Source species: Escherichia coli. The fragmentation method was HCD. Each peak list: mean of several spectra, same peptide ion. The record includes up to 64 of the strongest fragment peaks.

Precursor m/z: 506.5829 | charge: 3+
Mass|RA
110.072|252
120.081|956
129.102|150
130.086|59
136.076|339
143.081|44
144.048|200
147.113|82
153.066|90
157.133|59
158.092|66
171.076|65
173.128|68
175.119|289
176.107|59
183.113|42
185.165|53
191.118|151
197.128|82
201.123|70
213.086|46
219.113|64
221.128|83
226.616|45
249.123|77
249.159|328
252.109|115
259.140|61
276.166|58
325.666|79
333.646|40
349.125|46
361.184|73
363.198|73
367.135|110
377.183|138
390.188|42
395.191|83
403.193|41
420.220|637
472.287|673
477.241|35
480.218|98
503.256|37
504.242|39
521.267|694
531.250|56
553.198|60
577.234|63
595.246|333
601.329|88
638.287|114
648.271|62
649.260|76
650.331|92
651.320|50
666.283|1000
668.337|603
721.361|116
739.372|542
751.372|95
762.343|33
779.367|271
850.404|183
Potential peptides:
#1 HNDIDAIAFTGSTR	near certain
Monoisotopic mass: 1516.7270 Da | Share of listed intensity explained: 73% | Bonds covered: 12 of 13 | Species: Escherichia coli | Stretches of unproven order: H1-N2
Peak assignments:
  110.072 immonium H
  120.081 immonium F
  158.092 y1-NH3
  175.119 y1
  191.118 int. AF-CO
  219.113 int. AF
  221.128 int. FT-CO
  249.123 int. FT
  252.109 b2
  259.140 y2-NH3
  276.166 y2
  325.666 y6-H2O²⁺
  333.646 b6²⁺
  349.125 b3-H2O
  361.184 y7-H2O²⁺
  363.198 y3
  367.135 b3
  377.183 int. AFTG
  390.188 b7²⁺
  403.193 y4-NH3
  420.220 y4
  480.218 b4
  503.256 y5-H2O
  504.242 y5-NH3
  521.267 y5
  577.234 b5-H2O
  595.246 b5
  638.287 a6
  648.271 b6-H2O
  649.260 b6-NH3
  650.331 y6-H2O
  666.283 b6
  668.337 y6
  721.361 y7-H2O
  739.372 y7
  751.372 a7
  762.343 b7-NH3
  779.367 b7
  850.404 b8